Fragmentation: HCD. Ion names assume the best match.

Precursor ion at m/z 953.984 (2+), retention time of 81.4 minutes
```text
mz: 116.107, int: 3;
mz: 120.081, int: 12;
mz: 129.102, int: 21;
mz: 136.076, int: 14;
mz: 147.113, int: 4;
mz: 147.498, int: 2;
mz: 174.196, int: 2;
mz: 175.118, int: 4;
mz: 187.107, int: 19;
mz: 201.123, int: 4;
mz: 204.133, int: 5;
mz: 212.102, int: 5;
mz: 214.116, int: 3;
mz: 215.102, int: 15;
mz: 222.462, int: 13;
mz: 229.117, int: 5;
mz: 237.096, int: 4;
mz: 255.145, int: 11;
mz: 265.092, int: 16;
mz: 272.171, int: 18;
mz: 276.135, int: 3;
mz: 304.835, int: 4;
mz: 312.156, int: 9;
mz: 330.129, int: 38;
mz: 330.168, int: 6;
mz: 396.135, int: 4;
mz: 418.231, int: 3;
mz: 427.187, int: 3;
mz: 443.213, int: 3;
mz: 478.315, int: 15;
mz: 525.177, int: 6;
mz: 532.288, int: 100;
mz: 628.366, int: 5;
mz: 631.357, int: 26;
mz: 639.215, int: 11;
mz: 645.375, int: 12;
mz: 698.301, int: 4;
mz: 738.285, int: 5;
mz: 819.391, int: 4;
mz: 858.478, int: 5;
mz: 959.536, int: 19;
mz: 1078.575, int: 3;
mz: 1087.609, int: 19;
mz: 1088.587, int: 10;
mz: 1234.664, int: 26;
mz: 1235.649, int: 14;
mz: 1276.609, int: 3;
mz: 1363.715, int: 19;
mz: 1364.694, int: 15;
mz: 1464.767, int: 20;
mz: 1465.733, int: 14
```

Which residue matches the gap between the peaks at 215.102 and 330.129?
The gap amounts to 115.027; the matching residue is aspartate (D) at residue mass 115.027.

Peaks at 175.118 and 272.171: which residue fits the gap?
Taking the difference yields 97.053, in agreement with proline (P), residue mass 97.053.

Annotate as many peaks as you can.
175.118 y1, 272.171 y2, 532.288 y4, 631.357 y5, 858.478 y7, 959.536 y8, 1087.609 y9, 1234.664 y10, 1363.715 y11, 1464.767 y12, 215.102 b2, 330.129 b3, 443.213 b4, 1276.609 b11, 255.145 y2-NH3, 187.107 a2, 201.123 internal-DL-CO, 229.117 internal-DL, 276.135 internal-FQ, 312.156 internal-DLT-H2O, 330.168 internal-DLT, 120.081 immonium F, 136.076 immonium Y

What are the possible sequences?
N[Deamidated]VDLTEFQTNLVPYPR
Confidence: very strong
Lower-ranked matches: none close